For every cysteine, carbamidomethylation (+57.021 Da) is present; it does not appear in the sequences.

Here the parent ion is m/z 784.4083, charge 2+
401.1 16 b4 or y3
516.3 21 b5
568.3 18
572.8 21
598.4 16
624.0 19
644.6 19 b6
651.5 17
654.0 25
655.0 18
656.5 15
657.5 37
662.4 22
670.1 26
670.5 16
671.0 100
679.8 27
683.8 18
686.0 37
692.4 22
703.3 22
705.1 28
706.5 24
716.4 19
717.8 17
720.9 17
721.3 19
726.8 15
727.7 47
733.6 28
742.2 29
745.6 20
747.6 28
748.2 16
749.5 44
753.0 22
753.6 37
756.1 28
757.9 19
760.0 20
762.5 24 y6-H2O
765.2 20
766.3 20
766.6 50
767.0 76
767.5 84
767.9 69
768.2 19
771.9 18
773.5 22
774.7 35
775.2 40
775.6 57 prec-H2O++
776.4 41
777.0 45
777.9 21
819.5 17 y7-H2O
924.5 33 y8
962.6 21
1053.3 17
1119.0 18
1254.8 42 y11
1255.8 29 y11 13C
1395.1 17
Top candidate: ANKSDKSGYESLLR, 0.90
Modified residues: none
Calculated monoisotopic mass: 1566.8002 Da
Bond coverage: 3 of 13
Residues the ladder does not order: A1-K3, S4-D5, S7-R14

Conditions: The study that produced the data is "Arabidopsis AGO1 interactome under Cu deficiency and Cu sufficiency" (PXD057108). The sample was prepared from Arabidopsis thaliana. Sample details: strain: Col-0; material: seedlings; time: 12 days growth; extract: Strep-Tactin affinity purification of TST-AGO1 complexes. Cleavage enzyme: trypsin. Acquisition details: instrument Orbitrap Fusion, fragmentation CID. Fragments were measured at unit resolution, so match them within 0.5 m/z.